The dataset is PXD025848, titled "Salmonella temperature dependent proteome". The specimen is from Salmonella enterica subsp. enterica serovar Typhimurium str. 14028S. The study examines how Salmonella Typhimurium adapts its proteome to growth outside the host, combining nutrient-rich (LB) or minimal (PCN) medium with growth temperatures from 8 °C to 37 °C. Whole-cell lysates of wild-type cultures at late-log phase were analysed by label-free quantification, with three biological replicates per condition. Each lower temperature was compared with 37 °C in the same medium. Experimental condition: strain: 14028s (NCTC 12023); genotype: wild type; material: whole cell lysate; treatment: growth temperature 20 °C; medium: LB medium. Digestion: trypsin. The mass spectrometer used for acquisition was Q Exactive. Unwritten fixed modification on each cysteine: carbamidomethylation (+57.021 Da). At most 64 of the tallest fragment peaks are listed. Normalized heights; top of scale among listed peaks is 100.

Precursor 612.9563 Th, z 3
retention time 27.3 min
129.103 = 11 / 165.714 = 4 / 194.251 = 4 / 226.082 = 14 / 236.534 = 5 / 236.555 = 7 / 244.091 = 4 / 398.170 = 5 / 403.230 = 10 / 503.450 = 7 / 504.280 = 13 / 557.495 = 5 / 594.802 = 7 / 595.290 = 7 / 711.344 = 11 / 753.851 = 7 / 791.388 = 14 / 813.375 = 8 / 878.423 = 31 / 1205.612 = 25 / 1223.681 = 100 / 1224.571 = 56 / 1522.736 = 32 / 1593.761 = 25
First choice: ENATTDKAQSGTETAGQK
Est. probability: 90%
Molecular formula: C72H121N23O33
Calculated mass: 1835.8497 Da
Matched intensity: 51%
Neutral mass: 1835.847 Da
Specificity: one end was not made by the enzyme
Residues whose order the peaks leave open: E1-N2, T5-D6, K7-Q9, G11-E13, A15-K18
Fragment assignments: 129.10 [y1-H2O] | 226.08 [b2-H2O] | 244.09 [b2] | 398.17 [b4-H2O] | 403.23 [y4] | 504.28 [y5] | 594.80 [y12-NH3++] | 711.34 [y14++] | 791.39 [y8] | 813.38 [b8-H2O] | 878.42 [y9] | 1205.61 [y12] | 1522.74 [y15] | 1593.76 [y16]